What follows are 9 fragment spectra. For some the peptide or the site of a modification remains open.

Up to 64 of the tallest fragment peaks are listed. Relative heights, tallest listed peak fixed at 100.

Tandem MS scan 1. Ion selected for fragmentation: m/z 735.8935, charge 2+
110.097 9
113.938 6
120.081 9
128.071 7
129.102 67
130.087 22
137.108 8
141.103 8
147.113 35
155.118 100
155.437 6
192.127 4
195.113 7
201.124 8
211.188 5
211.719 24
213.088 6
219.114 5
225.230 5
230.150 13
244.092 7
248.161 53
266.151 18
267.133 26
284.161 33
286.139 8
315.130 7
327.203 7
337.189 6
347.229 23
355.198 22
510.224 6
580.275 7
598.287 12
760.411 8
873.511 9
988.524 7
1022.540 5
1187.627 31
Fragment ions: y1 = 147.113, y2 = 248.161, y3 = 347.229, y8 = 873.511, y9 = 988.524, y11 = 1187.627, b2 = 284.161, b3 = 355.198, b5 = 598.287, y1-H2O = 129.102, y1-NH3 = 130.087, y2-H2O = 230.150, b2-H2O = 266.151, b2-NH3 = 267.133, b3-H2O = 337.189, b5-H2O = 580.275, a1 = 128.071, a3 = 327.203, int. VT = 201.124, int. QD = 244.092, int. DAV = 286.139, int. AQD = 315.130
Suggested sequence: (+26.02)-EKAQDLQDAVVTK, strong

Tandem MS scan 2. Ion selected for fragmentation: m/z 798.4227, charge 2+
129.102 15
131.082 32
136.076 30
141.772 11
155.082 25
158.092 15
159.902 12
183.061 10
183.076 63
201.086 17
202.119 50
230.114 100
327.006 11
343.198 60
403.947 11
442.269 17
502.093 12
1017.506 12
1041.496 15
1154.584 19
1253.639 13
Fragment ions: y9 = 1041.496, y10 = 1154.584, y11 = 1253.639, b2 = 230.114, b3 = 343.198, b4 = 442.269, y1-H2O = 129.102, a1 = 131.082, a2 = 202.119, int. AE-H2O = 183.076, int. AE = 201.086
Suggested sequence: (+57.02)-TALVIAEHDNQSIK, very weak

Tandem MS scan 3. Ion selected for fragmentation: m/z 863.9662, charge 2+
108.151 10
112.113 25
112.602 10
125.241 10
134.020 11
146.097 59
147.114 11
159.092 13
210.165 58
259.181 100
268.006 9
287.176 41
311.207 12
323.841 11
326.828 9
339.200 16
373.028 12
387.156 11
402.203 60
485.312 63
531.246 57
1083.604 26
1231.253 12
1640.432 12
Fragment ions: y1 = 147.114, y5 = 485.312, y11 = 1083.604, b2 = 287.176, b3 = 402.203, b4 = 531.246, a1 = 112.113, a2 = 259.181
Suggested sequence: (+26.02)-LFDEIVDGDVLPAAVK, weak

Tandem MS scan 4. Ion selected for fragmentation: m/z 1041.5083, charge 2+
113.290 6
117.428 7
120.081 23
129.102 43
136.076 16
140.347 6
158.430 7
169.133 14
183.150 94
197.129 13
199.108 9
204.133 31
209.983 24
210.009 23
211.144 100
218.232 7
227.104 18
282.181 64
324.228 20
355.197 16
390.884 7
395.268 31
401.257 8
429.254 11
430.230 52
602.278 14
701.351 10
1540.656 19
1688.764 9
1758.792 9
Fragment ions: y1 = 204.133, y3 = 430.230, y5 = 602.278, y6 = 701.351, y13 = 1540.656, y15 = 1758.792, b2 = 211.144, b3 = 324.228, b4 = 395.268, a2 = 183.150, int. PE-CO = 199.108, int. PE = 227.104, int. PIA = 282.181, imm F = 120.081, imm Y = 136.076
Suggested sequence: LPIAFYDDADFIVGDPEK(+57.02), very weak; else LPIAFYDDADFIVGDPE(+57.02)K, very weak
The fragments leave the site open.

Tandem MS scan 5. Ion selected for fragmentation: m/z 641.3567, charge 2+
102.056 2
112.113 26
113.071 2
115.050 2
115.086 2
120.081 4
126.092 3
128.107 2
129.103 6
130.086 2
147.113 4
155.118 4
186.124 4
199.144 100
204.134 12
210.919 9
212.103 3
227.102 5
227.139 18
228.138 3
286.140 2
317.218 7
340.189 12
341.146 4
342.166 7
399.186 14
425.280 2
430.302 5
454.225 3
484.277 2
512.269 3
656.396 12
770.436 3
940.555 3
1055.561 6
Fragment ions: y1 = 147.113, y2 = 204.134, y3 = 317.218, y4 = 430.302, y6 = 656.396, y7 = 770.436, y9 = 940.555, y10 = 1055.561, b2 = 227.139, b3 = 342.166, b4 = 399.186, b5 = 512.269, y1-H2O = 129.103, y1-NH3 = 130.086, y2-H2O = 186.124, a2 = 199.144, a5 = 484.277, int. NP = 212.103, int. PE = 227.102, int. LDG = 286.140, int. PEL = 340.189, int. NPE = 341.146, imm E = 102.056
Suggested sequence: (+26.02)-SLDGLNPELIGK, strong

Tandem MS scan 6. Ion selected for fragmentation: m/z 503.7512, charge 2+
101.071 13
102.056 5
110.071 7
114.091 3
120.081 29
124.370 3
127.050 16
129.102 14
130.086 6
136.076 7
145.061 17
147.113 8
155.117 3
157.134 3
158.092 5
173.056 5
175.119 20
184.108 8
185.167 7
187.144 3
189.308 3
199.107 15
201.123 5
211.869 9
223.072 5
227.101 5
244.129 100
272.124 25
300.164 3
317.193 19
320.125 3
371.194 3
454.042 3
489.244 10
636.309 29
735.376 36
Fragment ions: y1 = 175.119, y3 = 317.193, y5 = 489.244, y6 = 636.309, y7 = 735.376, b1 = 173.056, b2 = 272.124, b3 = 371.194, y1-NH3 = 158.092, y3-NH3 = 300.164, a1 = 145.061, a2 = 244.129, int. FGD = 320.125, imm F = 120.081
Suggested sequence: (+57.02)-DVVFGDAAR, moderate; else D(+57.02)VVFGDAAR, very weak
The fragments leave the site open.

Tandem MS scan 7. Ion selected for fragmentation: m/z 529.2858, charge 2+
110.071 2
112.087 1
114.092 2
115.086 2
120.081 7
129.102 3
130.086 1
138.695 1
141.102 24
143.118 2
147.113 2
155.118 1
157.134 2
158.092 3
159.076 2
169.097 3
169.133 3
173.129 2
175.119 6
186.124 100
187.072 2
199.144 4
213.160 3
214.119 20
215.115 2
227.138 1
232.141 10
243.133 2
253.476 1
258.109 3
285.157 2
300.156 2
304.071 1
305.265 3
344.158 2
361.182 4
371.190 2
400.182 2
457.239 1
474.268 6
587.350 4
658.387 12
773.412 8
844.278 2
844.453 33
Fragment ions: y1 = 175.119, y2 = 232.141, y3 = 361.182, y4 = 474.268, y5 = 587.350, y6 = 658.387, y7 = 773.412, y8 = 844.453, b2 = 214.119, b3 = 285.157, b4 = 400.182, y1-NH3 = 158.092, y2-NH3 = 215.115, y3-NH3 = 344.158, y4-NH3 = 457.239, a2 = 186.124, int. AD-CO = 159.076, int. AD = 187.072, int. LE = 243.133, int. ADA = 258.109, int. DAI = 300.156, int. ADAI = 371.190, imm R-NH3 = 112.087
Suggested sequence: (+57.02)-GVADAILEGR, moderate

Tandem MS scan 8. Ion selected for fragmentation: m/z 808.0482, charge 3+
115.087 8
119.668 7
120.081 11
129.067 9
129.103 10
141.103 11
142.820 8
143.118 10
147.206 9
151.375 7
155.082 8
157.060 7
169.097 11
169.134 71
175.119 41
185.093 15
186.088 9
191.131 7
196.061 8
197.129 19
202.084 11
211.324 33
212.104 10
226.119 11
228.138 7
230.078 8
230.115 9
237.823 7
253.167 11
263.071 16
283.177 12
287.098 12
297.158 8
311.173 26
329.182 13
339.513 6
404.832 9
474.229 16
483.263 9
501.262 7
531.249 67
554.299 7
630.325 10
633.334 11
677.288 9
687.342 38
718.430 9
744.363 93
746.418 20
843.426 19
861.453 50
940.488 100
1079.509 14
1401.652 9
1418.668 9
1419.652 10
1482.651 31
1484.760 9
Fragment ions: y1 = 175.119, y4 = 474.229, y5 = 531.249, y6 = 630.325, y7 = 687.342, y8 = 744.363, y9 = 843.426, y10 = 940.488, b5 = 633.334, b6 = 746.418, b7 = 861.453, b9 = 1079.509, b13 = 1482.651, int. GP = 155.082, int. PV-CO = 169.134, int. PS = 185.093, int. AN = 186.088, int. PV = 197.129, int. NS = 202.084, int. DM(+15.99) = 263.071, int. PVGG = 311.173
Suggested sequence: (+42.01)-LRGTYLDM(+15.99)ANSSDPVGGVGPSDR, moderate

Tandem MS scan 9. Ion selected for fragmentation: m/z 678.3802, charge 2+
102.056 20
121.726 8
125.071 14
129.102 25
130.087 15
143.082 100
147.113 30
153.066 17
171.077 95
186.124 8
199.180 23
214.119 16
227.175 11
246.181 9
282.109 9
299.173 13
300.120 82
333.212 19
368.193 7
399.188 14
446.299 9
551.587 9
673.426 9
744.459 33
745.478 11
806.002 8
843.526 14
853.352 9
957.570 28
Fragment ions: y1 = 147.113, y2 = 246.181, y3 = 333.212, y4 = 446.299, y7 = 673.426, y8 = 744.459, y9 = 843.526, y10 = 957.570, b2 = 171.077, b3 = 300.120, b4 = 399.188, y1-H2O = 129.102, y1-NH3 = 130.087, b2-H2O = 153.066, b3-H2O = 282.109, a2 = 143.082, int. VN-CO = 186.124, int. VN = 214.119, int. VAAG = 299.173, imm E = 102.056
Suggested sequence: (+42.01)-GAEVNVAAGVLSVK, strong

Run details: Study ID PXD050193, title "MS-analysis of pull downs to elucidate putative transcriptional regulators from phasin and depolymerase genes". Derived from Cupriavidus necator H16. The digesting enzyme was trypsin. Data acquired on Q Exactive HF. Processing: isotope clusters collapsed and converted to charge 1; other peaks left as measured.